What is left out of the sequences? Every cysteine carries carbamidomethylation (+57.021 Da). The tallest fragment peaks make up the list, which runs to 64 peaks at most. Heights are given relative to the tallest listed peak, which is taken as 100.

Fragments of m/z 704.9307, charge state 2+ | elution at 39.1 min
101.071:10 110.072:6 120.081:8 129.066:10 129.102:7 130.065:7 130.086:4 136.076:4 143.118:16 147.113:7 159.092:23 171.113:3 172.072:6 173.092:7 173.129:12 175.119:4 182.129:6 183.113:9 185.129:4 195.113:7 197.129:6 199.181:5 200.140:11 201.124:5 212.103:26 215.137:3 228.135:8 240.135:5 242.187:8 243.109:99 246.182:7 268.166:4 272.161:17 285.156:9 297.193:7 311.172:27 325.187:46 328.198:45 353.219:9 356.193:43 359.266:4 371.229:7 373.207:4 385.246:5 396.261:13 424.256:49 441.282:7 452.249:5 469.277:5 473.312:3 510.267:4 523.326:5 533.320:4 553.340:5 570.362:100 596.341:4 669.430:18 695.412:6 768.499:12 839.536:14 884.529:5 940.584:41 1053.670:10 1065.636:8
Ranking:
  AGNLITAVVPNIVK (confident, 99%)
Theoretical neutral mass: 1407.8449 Da
Precursor error: +1.3 ppm
Share of listed intensity explained: 79%
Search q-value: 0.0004
Order taken from the database: A1-G2
Assignments: 101.071 a(2) | 129.066 b(2) | 129.102 y(1)-H2O | 130.086 y(1)-NH3 | 143.118 internal AV-CO | 147.113 y(1) | 171.113 internal AV | 172.072 internal GN | 173.092 internal TA | 197.129 internal VP | 200.140 internal NL-CO | 212.103 internal PN | 228.135 internal NL | 243.109 b(3) | 246.182 y(2) | 272.161 internal TAV | 285.156 internal GNL | 311.172 internal VPN | 325.187 internal PNI | 328.198 a(4) | 356.193 b(4) | 359.266 y(3) | 371.229 internal TAVV | 385.246 internal ITAV | 424.256 internal VPNI | 441.282 a(5) | 452.249 b(5)-NH3 | 469.277 b(5) | 473.312 y(4) | 553.340 y(5)-NH3 | 570.362 y(5) | 669.430 y(6) | 768.499 y(7) | 839.536 y(8) | 940.584 y(9) | 1053.670 y(10)

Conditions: Sample species: Methylomonas sp. Cell lysate proteins (100 µg) in TEAB reduced with DTT, alkylated with IAA, trypsin-digested, desalted on Oasis HLB; nanoLC on PepMap C18 50 cm, 130 min gradient; Q Exactive Plus positive mode, data-dependent top 12. Sample conditions: strain: DH-1; material: cells; medium: nitrate mineral salts medium with 20% methane. Cleavage enzyme: trypsin. The peptide ions were fragmented by HCD; the mass spectrometer was Q Exactive Plus.